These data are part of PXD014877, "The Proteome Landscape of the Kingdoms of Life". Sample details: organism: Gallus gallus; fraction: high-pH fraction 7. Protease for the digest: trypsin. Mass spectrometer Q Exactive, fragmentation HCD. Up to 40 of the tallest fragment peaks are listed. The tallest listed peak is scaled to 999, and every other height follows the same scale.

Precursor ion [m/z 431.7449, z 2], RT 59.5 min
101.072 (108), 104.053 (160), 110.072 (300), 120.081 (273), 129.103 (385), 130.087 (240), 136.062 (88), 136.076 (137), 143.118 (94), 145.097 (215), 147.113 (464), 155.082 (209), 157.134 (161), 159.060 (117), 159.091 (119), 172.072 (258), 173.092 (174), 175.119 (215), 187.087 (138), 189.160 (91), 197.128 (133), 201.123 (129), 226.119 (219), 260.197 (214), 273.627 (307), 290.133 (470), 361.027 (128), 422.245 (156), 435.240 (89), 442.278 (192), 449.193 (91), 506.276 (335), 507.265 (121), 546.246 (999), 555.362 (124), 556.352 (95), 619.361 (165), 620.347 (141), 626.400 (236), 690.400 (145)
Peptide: ATAIALM(ox)R, probability 0.50; ATAISLMR, probability 0.45
The fragments do not clearly separate these candidates.
Observed mass: 861.475 Da
Peak assignments for the first candidate: immonium M (104.05); a(2) (145.10); b(2)-18 (155.08); b(2) (173.09); y(1) (175.12); b(3)-18 (226.12); y(3) (435.24); y(4)-64 (442.28); y(4) (506.28); y(5)-64 (555.36); y(5) (619.36); y(6)-64 (626.40); y(6) (690.40)